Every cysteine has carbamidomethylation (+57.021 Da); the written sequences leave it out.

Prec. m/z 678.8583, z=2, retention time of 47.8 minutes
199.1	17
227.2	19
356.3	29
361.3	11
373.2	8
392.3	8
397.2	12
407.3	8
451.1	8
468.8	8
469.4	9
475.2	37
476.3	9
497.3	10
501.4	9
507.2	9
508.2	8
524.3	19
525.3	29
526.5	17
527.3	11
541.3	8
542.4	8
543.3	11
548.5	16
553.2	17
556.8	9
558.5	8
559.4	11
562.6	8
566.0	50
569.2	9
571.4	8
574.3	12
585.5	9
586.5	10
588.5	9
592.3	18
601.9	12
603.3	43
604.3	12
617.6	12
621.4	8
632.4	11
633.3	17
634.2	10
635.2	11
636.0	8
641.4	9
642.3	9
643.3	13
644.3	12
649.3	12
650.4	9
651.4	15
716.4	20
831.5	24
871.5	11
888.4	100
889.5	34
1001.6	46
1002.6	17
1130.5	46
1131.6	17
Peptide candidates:
- LIEIGDLQNEGR - 0.99
Elemental formula: C57H97N17O21; Monoisotopic mass: 1355.7045 Da; Mass error: -1.8 ppm; Matched intensity: 53%; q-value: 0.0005; Precursor neutral mass: 1355.702 Da
Matched peaks: 199.1 [a2+], 227.2 [b2+], 356.3 [b3+], 361.3 [y3+], 469.4 [b4+], 475.2 [y4+], 476.3 [y4+ 13C], 501.4 [y9++], 566.0 [y10++], 603.3 [y5+], 604.3 [y5+ 13C], 641.4 [b6+], 716.4 [y6+], 831.5 [y7+], 888.4 [y8+], 889.5 [y8+ 13C], 1001.6 [y9+], 1002.6 [y9+ 13C], 1130.5 [y10+], 1131.6 [y10+ 13C]

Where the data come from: The sample comes from Trypanosoma cruzi Dm28c. Conditions of this sample: strain: Dm28c; genotype: wild type. Protease used: trypsin. Mass spectrometer used: LTQ Orbitrap XL ETD. Fragment masses are of low resolution, good to about 0.5 m/z.